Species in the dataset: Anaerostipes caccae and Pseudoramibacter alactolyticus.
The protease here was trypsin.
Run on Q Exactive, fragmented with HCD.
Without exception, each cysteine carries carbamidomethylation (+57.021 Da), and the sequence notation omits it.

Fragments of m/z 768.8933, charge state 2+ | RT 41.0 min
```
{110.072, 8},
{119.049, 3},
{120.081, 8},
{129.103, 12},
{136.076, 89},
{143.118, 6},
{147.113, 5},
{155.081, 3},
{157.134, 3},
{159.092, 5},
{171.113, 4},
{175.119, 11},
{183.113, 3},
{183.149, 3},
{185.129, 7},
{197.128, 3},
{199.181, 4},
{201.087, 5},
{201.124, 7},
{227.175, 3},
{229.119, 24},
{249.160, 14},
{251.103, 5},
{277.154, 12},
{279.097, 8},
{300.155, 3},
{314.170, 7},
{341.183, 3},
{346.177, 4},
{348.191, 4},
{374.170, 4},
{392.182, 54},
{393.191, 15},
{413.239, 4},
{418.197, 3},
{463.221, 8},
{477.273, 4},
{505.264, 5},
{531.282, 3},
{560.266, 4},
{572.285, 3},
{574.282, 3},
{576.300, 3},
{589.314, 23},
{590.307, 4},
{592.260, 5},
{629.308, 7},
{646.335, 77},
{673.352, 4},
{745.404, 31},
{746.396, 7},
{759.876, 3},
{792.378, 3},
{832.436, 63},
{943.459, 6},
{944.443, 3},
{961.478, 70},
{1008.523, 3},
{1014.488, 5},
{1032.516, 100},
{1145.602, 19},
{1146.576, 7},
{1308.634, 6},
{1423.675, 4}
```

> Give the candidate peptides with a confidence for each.
1) LDYLAESVGPVSMR: 0.99

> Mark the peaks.
immonium Y at 136.08 | GP internal at 155.08 | LA-28 internal at 157.13 | y(1) at 175.12 | LA internal at 185.13 | PV internal at 197.13 | AE internal at 201.09 | a(2) at 201.12 | b(2) at 229.12 | YL-28 internal at 249.16 | DY-28 internal at 251.10 | YL internal at 277.15 | DY internal at 279.10 | LAE internal at 314.17 | SVGP internal at 341.18 | YLA internal at 348.19 | b(3)-18 at 374.17 | b(3) at 392.18 | y(3) at 393.19 | DYLA internal at 463.22 | a(4) at 477.27 | b(4) at 505.26 | y(5)-17 at 572.29 | b(5) at 576.30 | y(5) at 589.31 | y(6)-17 at 629.31 | y(6) at 646.34 | y(7) at 745.40 | b(7) at 792.38 | y(8) at 832.44 | y(9)-17 at 944.44 | y(9) at 961.48 | y(10) at 1032.52 | y(11) at 1145.60

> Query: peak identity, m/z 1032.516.
Peak m/z 1032.516 -> y(10): the last 10 residues (AESVGPVSMR), charge 1+.

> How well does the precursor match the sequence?
The expected m/z is 768.8900, making the error +4.3 ppm.